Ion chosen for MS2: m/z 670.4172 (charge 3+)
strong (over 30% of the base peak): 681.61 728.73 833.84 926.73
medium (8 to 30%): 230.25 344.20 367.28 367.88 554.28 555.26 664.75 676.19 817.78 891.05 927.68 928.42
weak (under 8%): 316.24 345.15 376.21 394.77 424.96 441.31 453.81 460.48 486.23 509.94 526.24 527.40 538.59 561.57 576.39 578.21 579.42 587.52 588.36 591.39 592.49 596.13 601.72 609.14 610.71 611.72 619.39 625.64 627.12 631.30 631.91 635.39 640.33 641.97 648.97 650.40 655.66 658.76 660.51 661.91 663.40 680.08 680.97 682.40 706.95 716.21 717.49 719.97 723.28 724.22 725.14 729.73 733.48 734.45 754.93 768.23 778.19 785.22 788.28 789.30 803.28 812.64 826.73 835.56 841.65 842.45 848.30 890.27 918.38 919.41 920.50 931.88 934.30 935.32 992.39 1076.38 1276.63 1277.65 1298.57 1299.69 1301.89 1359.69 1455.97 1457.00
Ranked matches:
1. (tmt)-NPLPPSVGVADK(tmt)K(tmt) (99%)
Mods: a TMT 6/10/11-plex tag on the N-terminus, a TMT 6/10/11-plex tag on K12 and a TMT 6/10/11-plex tag on K13
Elemental formula: C83[13C]12H160N19[15N]3O24
Precursor mass error: +0.4 ppm
Share of listed intensity explained: 40%
Stretches of unproven order: G8-V9, A10-D11
Explained peaks: 376.21 -> y1, 733.48 -> y2, 367.28 -> y2(2+), 919.41 -> y4, 538.59 -> y6(2+), 631.30 -> y8(2+), 680.08 -> y9(2+), 728.73 -> y10(2+), 833.84 -> y12(2+), 344.20 -> b1, 441.31 -> b2, 554.28 -> b3, 835.56 -> b6, 1276.63 -> b11, 817.78 -> b12(2+), 316.24 -> a1, 526.24 -> a3, 664.75 -> precursor-H2O(3+), 555.26 -> b3 M+1, 734.45 -> y2 M+1

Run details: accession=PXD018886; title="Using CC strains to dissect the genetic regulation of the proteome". Source species: Mus musculus. Liver proteomes from male and female mice of 58 Collaborative Cross inbred strains were profiled to study genetic and sex regulation of protein abundance and map protein QTLs. Samples were multiplexed in twelve TMT11plex sets with a pooled reference channel, each fractionated before LC-MS/MS. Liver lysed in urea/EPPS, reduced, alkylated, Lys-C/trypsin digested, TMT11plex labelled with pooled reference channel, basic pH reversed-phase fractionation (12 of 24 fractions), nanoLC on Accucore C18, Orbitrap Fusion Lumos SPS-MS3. Recorded for this sample: material: liver; strain: Collaborative Cross inbred strains (mixed); mixed: 10 Collaborative Cross mice of both sexes plus pooled reference channel. The peptides come from proteins digested with trypsin. Instrument: Orbitrap Fusion Lumos (fragmentation by CID). Fragment tolerance: 0.5 m/z.